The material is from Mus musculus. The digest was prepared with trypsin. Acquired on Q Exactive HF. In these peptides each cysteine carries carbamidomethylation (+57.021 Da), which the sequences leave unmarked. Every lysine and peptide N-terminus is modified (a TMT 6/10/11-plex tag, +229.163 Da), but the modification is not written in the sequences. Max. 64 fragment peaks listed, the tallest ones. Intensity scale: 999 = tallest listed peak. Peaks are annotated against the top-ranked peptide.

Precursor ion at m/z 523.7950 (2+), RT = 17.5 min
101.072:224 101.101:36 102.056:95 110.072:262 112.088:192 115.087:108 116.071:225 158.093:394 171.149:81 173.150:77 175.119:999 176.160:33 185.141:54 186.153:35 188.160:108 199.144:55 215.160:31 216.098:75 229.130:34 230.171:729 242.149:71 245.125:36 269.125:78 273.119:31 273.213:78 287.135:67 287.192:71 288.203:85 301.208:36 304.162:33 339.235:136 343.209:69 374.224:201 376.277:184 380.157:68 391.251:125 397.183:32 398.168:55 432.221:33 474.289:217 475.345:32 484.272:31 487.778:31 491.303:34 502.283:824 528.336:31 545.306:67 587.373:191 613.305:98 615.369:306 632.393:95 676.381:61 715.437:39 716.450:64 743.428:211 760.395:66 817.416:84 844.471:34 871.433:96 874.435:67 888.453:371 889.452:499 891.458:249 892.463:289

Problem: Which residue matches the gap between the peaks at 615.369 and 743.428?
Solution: The step is 128.059; glutamine (Q) has residue mass 128.059 and matches it.

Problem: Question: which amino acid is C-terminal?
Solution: R, that is, arginine.

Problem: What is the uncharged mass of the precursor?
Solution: The expression (m/z − 1.00728) × 2 evaluates to 1045.575 Da.

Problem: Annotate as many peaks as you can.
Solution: 175.119: y1, 304.162: y2, 432.221: y3, 545.306: y4, 760.395: y6, 287.192: b1, 374.224: b2, 502.283: b3, 615.369: b4, 743.428: b5, 158.093: y1-NH3, 287.135: y2-NH3, 484.272: b3-H2O, 474.289: a3, 587.373: a4, 101.072: immonium Q, 102.056: immonium E, 112.088: immonium R-NH3, 230.171: cleaved tag

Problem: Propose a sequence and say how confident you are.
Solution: GSQLQER
How sure: almost certain, 99%

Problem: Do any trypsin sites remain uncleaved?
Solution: No, none.

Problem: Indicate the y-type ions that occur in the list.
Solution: y1, y2, y3, y4 and y6.

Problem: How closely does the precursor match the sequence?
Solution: The expected m/z is 523.7932, making the error +3.4 ppm.